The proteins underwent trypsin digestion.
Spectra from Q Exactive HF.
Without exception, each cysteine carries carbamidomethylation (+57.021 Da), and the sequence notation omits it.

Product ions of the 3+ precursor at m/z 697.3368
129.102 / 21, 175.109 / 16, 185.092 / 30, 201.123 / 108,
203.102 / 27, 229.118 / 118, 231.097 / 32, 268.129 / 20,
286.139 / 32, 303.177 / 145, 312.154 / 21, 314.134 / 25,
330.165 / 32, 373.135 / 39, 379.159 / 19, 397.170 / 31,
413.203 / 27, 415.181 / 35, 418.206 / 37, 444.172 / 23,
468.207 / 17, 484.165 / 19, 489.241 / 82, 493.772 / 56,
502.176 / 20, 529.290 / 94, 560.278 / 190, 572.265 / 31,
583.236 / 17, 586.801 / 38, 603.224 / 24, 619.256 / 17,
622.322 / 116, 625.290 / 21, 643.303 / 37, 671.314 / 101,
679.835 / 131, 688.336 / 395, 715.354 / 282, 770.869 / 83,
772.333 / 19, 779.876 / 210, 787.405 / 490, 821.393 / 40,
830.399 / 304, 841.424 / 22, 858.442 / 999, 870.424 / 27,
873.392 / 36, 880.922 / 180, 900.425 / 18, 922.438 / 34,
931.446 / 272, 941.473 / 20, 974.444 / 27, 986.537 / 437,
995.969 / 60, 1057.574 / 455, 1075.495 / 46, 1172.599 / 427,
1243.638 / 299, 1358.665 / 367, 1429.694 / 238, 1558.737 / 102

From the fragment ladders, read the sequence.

Precursor neutral mass is 2088.989 Da (m/z 697.3368, charge state 3+).

For the y series, read from the C-terminus and start from water plus a proton (19.018):
y 303.177: +284.159 = maybe Q + R; order not shown
y 418.206: +115.029 = D
y 489.241: +71.035 = A
y 560.278: +71.037 = A
y 688.336: +128.058 = Q
y 787.405: +99.069 = V
y 858.442: +71.037 = A
y 986.537: +128.095 = K
y 1057.574: +71.037 = A
y 1172.599: +115.025 = D
y 1243.638: +71.039 = A
y 1358.665: +115.027 = D
y 1429.694: +71.029 = A
y 1558.737: +129.043 = E
Delta (MH+ - last y): 531.26 = a stretch of undetermined residues

For the b series, read from the N-terminus and start from a proton (1.007):
b2 229.118: +228.111 = maybe D + L/I, or E + V, or M + P; order not shown
b3 330.165: +101.047 = T

From b 330.165, y 1558.737 and the neutral mass: 202.10 = tentatively T + T

These singly charged ions give only part of the sequence: [228.111]T[202.10]EADADAKAVQAAD[284.159].

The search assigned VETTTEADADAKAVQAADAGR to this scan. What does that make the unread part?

VE accounts for the 228.111 gap (calc. 228.111).
TT accounts for the 202.10 gap (calc. 202.095).
AGR accounts for the 284.159 gap (calc. 284.160).
Peptide mass: 2088.992 Da (calculated).

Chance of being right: 0.99
Fragment matches: {"175.109": "internal-TT-CO", "185.092": "internal-TT-H2O", "201.123": "a2", "203.102": "internal-TT", "229.118": "b2", "231.097": "internal-ET", "303.177": "y3", "312.154": "b3-H2O", "330.165": "b3", "373.135": "internal-ADAD", "413.203": "b4-H2O", "418.206": "y4", "489.241": "y5", "493.772": "y10++", "529.290": "y11++", "560.278": "y6", "586.801": "y12++", "622.322": "y13++", "671.314": "y7-NH3", "679.835": "y14++", "688.336": "y7", "715.354": "y15++", "770.869": "y16-H2O++", "779.876": "y16++", "787.405": "y8", "821.393": "y17-H2O++", "830.399": "y17++", "858.442": "y9", "880.922": "y18++", "922.438": "y19-H2O++", "931.446": "y19++", "986.537": "y10", "995.969": "y20++", "1057.574": "y11", "1172.599": "y12", "1243.638": "y13", "1358.665": "y14", "1429.694": "y15", "1558.737": "y16"}